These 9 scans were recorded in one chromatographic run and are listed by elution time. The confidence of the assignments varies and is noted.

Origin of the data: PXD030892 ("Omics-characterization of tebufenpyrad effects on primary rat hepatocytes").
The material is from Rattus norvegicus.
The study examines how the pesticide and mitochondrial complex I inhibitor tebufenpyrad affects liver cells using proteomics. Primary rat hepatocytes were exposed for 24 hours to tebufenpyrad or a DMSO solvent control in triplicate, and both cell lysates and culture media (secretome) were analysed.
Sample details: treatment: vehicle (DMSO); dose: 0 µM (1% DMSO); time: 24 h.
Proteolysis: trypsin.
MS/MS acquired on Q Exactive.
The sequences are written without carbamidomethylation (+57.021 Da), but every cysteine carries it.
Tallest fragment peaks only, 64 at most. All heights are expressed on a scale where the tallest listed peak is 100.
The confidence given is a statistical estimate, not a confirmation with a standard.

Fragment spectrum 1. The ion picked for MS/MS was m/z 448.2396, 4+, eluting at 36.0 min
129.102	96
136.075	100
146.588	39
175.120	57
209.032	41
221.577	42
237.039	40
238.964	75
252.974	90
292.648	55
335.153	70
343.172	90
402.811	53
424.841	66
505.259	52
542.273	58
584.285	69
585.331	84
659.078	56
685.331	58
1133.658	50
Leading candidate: LREVSISAFTTHSQGR as its M+1 isotope
Confidence: good
Theoretical neutral mass: 1787.9278 Da; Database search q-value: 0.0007; Precursor neutral mass: 1788.929 Da (M+1 peak); Order not shown by the fragments: L1-S5, I6-T10, H12-G15
Peak identities: {"y1": 175.120, "y5": 584.285, "y5++": 292.648, "y6": 685.331, "y6++": 343.172, "b5": 585.331}

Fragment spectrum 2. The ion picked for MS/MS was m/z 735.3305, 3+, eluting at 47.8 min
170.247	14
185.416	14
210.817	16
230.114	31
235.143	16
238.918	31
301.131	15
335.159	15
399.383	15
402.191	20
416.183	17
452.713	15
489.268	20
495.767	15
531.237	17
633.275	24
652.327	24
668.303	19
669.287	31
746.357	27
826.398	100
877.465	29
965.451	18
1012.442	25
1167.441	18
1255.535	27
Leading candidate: QCIFHYVENGESSYWQR as its M+1 isotope
Confidence: good
Could also be: HYGFQLYQSDPSGNYGGWK (speculative)
Theoretical neutral mass: 2201.9589 Da; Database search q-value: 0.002; Precursor neutral mass: 2202.970 Da (M+1 peak); Order not shown by the fragments: Q1-V7, E8-N9, G10-E11, Y14-R17
Peak identities (first sequence): {"y4": 652.327, "y6": 826.398, "y8": 1012.442, "y10": 1255.535, "b4-H2O": 531.237, "b5-H2O": 668.303, "b5-NH3": 669.287, "b6-H2O++": 416.183, "HY internal": 301.131}

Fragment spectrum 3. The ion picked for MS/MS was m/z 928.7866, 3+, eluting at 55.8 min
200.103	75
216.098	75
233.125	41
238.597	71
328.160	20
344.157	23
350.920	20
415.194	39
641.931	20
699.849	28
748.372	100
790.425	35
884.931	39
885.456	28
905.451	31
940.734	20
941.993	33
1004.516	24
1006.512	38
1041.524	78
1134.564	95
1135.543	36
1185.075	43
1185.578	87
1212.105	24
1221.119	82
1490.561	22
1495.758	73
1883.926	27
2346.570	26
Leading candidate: SGAQATWAELSWPHEKVDGALCLEK as its M+1 isotope
Confidence: good
Theoretical neutral mass: 2782.3385 Da; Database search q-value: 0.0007; Precursor neutral mass: 2783.338 Da (M+1 peak); Order not shown by the fragments: S1-A3, A8-L10, S11-W12, H14-K16, G19-K25
Peak identities: {"y7": 790.425, "y8": 905.451, "y9": 1004.516, "y12++": 699.849, "y13": 1495.758, "y13++": 748.372, "y15++": 884.931, "y18++": 1041.524, "y19++": 1134.564, "y20++": 1185.075, "b3": 216.098, "b4": 344.157, "b5": 415.194, "y21-NH3++": 1212.105, "AQ internal": 200.103, "GAQA internal": 328.160, "y20++ iso1": 1185.578}

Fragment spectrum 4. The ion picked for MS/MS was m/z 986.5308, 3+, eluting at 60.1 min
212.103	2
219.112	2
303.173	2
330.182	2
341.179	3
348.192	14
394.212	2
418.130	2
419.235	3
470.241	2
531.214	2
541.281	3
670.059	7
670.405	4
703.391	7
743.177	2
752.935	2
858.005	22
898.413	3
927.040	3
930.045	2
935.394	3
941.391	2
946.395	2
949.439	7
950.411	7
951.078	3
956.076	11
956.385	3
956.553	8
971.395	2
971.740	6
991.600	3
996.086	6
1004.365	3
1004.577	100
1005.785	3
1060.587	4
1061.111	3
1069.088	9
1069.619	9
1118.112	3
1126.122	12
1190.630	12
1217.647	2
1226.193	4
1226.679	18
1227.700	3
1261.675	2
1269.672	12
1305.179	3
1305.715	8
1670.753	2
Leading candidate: SLFASAENEPPVPLVGNWRPPQPIKGR as its M+1 isotope
Confidence: good
Theoretical neutral mass: 2955.5719 Da; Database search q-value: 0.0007; Precursor neutral mass: 2956.571 Da (M+1 peak); Order not shown by the fragments: S1-F3, S5-A6, P11-V12, P13-L14, G16-R27
Peak identities: {"y12++": 703.391, "y13++": 752.935, "y15++": 858.005, "y17++": 956.076, "y18++": 1004.577, "y19++": 1069.088, "y20++": 1126.122, "y21++": 1190.630, "y23++": 1269.672, "y24++": 1305.179, "b3": 348.192, "b4": 419.235, "b9": 949.439, "y18-NH3++": 996.086, "y19-NH3++": 1060.587, "y22-NH3++": 1217.647, "b3-H2O": 330.182, "FA internal": 219.112}

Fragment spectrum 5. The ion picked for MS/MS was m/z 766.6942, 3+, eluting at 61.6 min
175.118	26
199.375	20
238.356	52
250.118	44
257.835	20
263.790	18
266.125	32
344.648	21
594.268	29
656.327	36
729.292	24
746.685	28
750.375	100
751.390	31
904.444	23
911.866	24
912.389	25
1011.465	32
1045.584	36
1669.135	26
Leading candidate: HQQGWLMEVTDSLDHCIAR as its M+2 isotope
Confidence: good
Theoretical neutral mass: 2295.0525 Da; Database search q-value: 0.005; Precursor neutral mass: 2297.061 Da (M+2 peak); Order not shown by the fragments: H1-Q2, Q3-L6, M7-V9, T10-D14, H15-A18
Peak identities: {"y1": 175.118, "y5": 656.327, "y10++": 594.268, "b2": 266.125, "b6": 750.375}

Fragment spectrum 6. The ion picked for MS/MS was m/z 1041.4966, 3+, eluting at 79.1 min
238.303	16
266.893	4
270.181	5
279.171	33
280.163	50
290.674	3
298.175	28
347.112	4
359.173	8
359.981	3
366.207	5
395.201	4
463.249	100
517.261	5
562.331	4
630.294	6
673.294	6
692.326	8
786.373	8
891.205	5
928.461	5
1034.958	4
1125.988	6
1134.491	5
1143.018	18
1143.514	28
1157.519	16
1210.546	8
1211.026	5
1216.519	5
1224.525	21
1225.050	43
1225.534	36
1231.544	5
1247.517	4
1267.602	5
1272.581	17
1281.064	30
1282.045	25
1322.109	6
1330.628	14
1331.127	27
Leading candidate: VVCWFVHNN(+0.98)GEGFIDGVHTDYIVPSLF
Confidence: fair
Could also be: VVCWFVHN(+0.98)NGEGFIDGVHTDYIVPSLF (speculative)
Precursor neutral mass: 3121.468 Da
Peak identities (first sequence): {"y2": 279.171, "y3": 366.207, "y4": 463.249, "y5": 562.331, "b3": 359.173, "b5": 692.326, "b7": 928.461, "b9": 1157.519, "b18++": 1034.958, "b20++": 1143.018, "b21++": 1224.525, "b22++": 1281.064, "b23++": 1330.628, "b20-NH3++": 1134.491, "b22-NH3++": 1272.581, "b23-NH3++": 1322.109, "PSL internal": 298.175, "b20++ iso1": 1143.514, "b23++ iso1": 1331.127}

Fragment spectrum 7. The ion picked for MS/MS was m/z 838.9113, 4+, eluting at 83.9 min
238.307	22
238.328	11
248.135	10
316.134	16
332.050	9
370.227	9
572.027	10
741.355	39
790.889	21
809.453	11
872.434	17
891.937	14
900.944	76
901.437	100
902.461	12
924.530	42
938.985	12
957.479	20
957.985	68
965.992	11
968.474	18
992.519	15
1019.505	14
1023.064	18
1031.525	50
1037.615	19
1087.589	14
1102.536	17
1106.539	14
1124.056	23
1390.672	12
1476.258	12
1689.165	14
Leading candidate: EWISPAFCLWFIGYVTQFHGKENTYTR as its M+2 isotope
Confidence: good
Theoretical neutral mass: 3349.6019 Da; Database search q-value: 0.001; Precursor neutral mass: 3351.616 Da (M+2 peak); Order not shown by the fragments: E1-W2, I3-L9, W10-F11, T16-H19, G20-R27
Peak identities: {"y8": 968.474, "y12++": 741.355, "y13++": 790.889, "y14++": 872.434, "y15++": 900.944, "y16++": 957.479, "y18++": 1124.056, "b2": 316.134, "y15-H2O++": 891.937, "y16++ iso1": 957.985}

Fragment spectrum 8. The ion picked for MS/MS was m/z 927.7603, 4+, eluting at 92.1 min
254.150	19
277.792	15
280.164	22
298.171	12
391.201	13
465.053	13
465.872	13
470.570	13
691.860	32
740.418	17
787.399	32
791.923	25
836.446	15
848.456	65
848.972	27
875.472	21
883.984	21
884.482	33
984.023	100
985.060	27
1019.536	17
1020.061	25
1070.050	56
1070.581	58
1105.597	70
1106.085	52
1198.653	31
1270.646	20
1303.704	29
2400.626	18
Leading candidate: SGAVSTGNILLSPLSVATALSALSLGAEQRTESVIHR as its M+2 isotope
Confidence: good
Theoretical neutral mass: 3705.0061 Da; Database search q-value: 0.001; Precursor neutral mass: 3707.012 Da (M+2 peak); Order not shown by the fragments: S1-I9, L10-S12, P13-L14, S15-V16, A17-T18, L20-S21, S24-L25, G26-T31, E32-R37
Peak identities: {"y6": 740.418, "y12++": 691.860, "y14++": 791.923, "y15++": 848.456, "y16++": 883.984, "y18++": 984.023, "y19++": 1019.536, "y21++": 1105.597, "y23++": 1198.653, "y25++": 1303.704, "b9": 787.399, "y16-NH3++": 875.472, "y16++ iso1": 884.482}

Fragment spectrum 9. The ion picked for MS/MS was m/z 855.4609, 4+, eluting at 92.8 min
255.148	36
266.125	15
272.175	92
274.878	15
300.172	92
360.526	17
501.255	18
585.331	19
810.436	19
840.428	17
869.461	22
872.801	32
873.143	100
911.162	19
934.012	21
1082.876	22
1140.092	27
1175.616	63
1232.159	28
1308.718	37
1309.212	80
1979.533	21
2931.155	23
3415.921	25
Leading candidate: WLLLCNPGLADLIAEKIGEDYVKDLSQ(+0.98)LTK as its M+2 isotope
Confidence: tentative
Precursor neutral mass: 3417.814 Da (M+2 peak)
Peak identities: {"y15++": 869.461, "y20++": 1140.092, "y21++": 1175.616, "y22++": 1232.159, "y24++": 1309.212, "y24+++": 873.143, "y25+++": 911.162, "b2": 300.172, "a2": 272.175}